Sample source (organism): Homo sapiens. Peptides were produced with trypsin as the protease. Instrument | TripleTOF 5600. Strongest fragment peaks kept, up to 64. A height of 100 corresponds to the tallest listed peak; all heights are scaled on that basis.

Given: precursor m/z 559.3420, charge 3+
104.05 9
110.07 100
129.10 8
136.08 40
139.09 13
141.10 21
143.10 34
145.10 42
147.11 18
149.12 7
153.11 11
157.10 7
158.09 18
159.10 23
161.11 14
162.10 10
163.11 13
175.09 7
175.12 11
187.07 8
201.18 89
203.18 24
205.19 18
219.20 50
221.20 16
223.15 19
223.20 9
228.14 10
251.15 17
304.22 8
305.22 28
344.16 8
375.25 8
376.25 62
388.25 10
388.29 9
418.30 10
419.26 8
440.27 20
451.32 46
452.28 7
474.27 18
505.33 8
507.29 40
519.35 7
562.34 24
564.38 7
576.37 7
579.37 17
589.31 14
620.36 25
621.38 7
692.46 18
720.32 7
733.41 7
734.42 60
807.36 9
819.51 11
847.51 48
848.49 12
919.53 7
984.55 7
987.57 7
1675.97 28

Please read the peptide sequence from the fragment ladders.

A neutral mass of 1675.004 Da follows from the precursor at m/z 559.3420 with charge 3+.

y series, C-terminal residue first, counted from water plus a proton (19.018):
y1 451.32: +432.30 = K(+304.21)
y2 579.37: +128.05 = Q
y3 692.46: +113.09 = L/I
Step from the final y ion to the whole peptide (MH+): 983.55 = an unread stretch

b series (read from the N-terminus; start 1.007, a proton):
b1 376.25: +375.24 = A with the terminal +304.21
b2 507.29: +131.04 = M
b3 620.36: +113.07 = L/I
b4 734.42: +114.06 = N
b5 847.51: +113.09 = L/I
b6 984.55: +137.04 = H
Between the last b ion and the whole peptide (MH+ - H2O): 673.45 = an unread stretch

Answer: the peptide is (+304.21)-AMINLHIQK(+304.21), with calculated mass 1675.006 Da. Note that the steps do not separate L from I.

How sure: very strong
Ion assignments: 110.07 (imm. H); 376.25 (b1); 734.42 (b4); 847.51 (b5); 451.32 (y1); 507.29 (b2); 620.36 (b3); 562.34 (y2-NH3); 692.46 (y3); 579.37 (y2); 819.51 (a5); 104.05 (imm. M); 984.55 (b6)